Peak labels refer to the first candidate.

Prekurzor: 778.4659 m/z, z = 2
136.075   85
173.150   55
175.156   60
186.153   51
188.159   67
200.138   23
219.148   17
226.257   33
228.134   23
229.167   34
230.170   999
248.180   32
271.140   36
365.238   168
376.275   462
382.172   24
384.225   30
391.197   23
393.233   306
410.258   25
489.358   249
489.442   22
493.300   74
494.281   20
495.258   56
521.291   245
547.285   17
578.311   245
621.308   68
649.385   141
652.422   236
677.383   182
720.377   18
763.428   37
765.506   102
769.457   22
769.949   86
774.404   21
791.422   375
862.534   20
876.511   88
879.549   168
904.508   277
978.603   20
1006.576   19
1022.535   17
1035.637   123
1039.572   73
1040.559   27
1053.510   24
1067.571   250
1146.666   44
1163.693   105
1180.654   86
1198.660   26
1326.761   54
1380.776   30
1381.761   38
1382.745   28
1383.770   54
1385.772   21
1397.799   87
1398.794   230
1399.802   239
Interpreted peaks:
230.17  tag ion
376.28  y1
791.42  b5
393.23  b1
904.51  b6
1067.57  b7
489.36  y2
578.31  b3
521.29  b2
652.42  y3
677.38  b4
879.55  y5
365.24  a1
649.39  a4
1035.64  y7
1163.69  y8
765.51  y4
876.51  a6
769.95  p-NH3^2
1180.65  b8
136.08  imm. Y
493.30  a2
1039.57  a7
1146.67  y8-NH3
763.43  a5
271.14  int(GVN)
384.23  int(GVNL)
391.20  int(NLY)
200.14  int(NL-CO)
228.13  int(NL)
769.46  p-H2O^2
774.40  b5-NH3
Best hit: (+229.16)-YQGVNLYIK(+229.16)
Probability correct: 99%
Lower-ranked matches: none close
Matched intensity: 78%
Organism: Homo sapiens
Neutral mass: 1554.917 Da
Stretches of unproven order: none

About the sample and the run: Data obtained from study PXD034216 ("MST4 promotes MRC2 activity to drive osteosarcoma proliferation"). Organism: Homo sapiens. Recorded for this sample: strain: SaOS-2; material: osteosarcoma cells; tmt mix: MST4 overexpression and empty vector control, three replicates each. Digestion was done with trypsin. The instrument in this experiment was Orbitrap Fusion; ions were fragmented by HCD.